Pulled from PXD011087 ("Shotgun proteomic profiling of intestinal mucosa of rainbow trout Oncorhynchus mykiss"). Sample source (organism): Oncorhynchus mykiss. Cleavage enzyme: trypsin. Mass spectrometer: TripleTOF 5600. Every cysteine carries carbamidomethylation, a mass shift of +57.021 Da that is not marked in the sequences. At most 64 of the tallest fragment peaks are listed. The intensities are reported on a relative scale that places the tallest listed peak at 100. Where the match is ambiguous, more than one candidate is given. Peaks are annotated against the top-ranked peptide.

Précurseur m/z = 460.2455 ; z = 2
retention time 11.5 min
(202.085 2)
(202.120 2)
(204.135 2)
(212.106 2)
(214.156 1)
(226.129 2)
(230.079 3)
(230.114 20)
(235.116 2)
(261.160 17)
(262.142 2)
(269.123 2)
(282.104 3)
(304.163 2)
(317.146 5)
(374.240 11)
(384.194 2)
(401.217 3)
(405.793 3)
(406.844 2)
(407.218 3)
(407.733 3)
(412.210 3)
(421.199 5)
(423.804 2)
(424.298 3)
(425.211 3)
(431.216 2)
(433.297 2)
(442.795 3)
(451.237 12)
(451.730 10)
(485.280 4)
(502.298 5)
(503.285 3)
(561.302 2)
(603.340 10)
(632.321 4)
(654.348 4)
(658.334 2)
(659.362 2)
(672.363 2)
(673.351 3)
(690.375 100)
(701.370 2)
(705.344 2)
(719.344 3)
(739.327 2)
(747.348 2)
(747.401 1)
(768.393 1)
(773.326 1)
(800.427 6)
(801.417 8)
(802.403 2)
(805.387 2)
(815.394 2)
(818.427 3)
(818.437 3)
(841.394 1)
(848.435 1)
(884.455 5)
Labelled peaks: 690.375 [y7]; 230.114 [b2]; 261.160 [y3]; 451.237 [p-H2O++]; 374.240 [y4]; 603.340 [y6]; 451.730 [p-NH3++]; 801.417 [y8-NH3]; 800.427 [y8-H2O]; 502.298 [y5]; 317.146 [b3]; 673.351 [y7-NH3]; 818.437 [y8]; 204.135 [y2]; 212.106 [b2-H2O]; 672.363 [y7-H2O]; 202.120 [a2]
Ranking:
  TQSTQIGGK (near certain, 99%)
PTMs: none; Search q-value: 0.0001; Order not fixed by the main ion series: G8-K9